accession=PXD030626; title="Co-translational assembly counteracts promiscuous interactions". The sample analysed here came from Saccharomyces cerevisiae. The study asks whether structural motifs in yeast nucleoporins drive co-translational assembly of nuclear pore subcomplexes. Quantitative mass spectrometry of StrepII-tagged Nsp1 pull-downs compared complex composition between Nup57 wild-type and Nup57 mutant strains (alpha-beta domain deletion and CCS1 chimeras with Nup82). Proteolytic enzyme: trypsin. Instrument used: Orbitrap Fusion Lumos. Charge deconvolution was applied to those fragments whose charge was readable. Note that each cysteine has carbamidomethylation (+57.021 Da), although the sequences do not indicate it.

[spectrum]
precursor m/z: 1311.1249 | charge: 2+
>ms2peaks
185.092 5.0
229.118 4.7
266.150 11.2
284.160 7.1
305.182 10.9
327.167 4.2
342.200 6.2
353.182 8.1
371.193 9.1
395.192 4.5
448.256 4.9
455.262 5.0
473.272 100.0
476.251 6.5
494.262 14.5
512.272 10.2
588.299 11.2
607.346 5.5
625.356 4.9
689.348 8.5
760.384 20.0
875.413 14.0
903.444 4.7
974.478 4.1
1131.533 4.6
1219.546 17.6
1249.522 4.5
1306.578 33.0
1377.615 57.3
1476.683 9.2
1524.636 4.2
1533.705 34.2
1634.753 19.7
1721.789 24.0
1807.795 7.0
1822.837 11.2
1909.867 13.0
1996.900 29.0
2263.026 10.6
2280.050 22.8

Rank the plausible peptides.
IDLPSVSSTSTGVASSEQDATDPASAK, 99%

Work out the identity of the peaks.
473.272: y5; 1377.615: y14; 1533.705: y16; 1306.578: y13; 1996.900: y21; 1721.789: y18; 2280.050: y24; 760.384: y8; 1634.753: y17; 1219.546: y12; 875.413: y9; 1909.867: y20; 588.299: y6; 266.150: int(PSV-H2O); 1822.837: y19; 305.182: y3; 2263.026: y24-NH3; 1476.683: y15; 371.193: int(PSVS); 689.348: y7; 284.160: int(PSV); 342.200: b3; 607.346: b6-H2O; 455.262: y5-H2O; 185.092: int(PS); 625.356: b6; 229.118: b2; 1131.533: y24-H2O^2; 327.167: int(PASA)